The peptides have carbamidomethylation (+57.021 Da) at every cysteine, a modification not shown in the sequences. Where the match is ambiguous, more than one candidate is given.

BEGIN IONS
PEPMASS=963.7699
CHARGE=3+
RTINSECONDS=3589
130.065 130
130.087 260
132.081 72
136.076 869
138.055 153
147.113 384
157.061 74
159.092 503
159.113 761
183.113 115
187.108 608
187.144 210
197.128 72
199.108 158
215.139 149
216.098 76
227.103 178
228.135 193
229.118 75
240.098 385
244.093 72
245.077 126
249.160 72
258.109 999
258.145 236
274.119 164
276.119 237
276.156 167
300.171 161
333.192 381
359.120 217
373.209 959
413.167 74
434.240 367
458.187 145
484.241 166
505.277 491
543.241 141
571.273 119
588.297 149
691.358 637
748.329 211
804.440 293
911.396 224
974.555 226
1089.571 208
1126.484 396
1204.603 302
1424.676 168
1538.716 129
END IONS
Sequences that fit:
1) SVVDENLSWYLDDNINTYCSQPEK (high, 90%)
Molecular formula: C125H185N31O46S
Precursor mass error: +2.4 ppm
Explained intensity: 54%
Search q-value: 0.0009
Source protein: Ceruloplasmin (CP, F6PQ46)
Protein positions: 221-244
Fragment annotation:
130.09  y1-17
136.08  Imm-Y
147.11  y1
159.09  Imm-W
159.11  a2
187.11  b2
199.11  int. PE-28
216.10  int. NT
227.10  int. PE
228.14  int. NL
229.12  int. LD
244.09  int. EN
245.08  int. DE
258.15  y2-18
274.12  int. SW
276.16  y2
359.12  int. DEN
373.21  y3
458.19  int. VDEN
484.24  y4-17
571.27  y5-17
588.30  y5
748.33  y6
911.40  y7
1126.48  y9

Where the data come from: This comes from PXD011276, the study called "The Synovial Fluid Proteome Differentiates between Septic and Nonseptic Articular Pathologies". The specimen is from Equus caballus. Conditions of this sample: material: synovial fluid; health: osteoarthritis; extract: ProteoMiner low-abundance protein enrichment, on-bead tryptic digest. The proteins were cleaved with trypsin. Recorded on Q Exactive.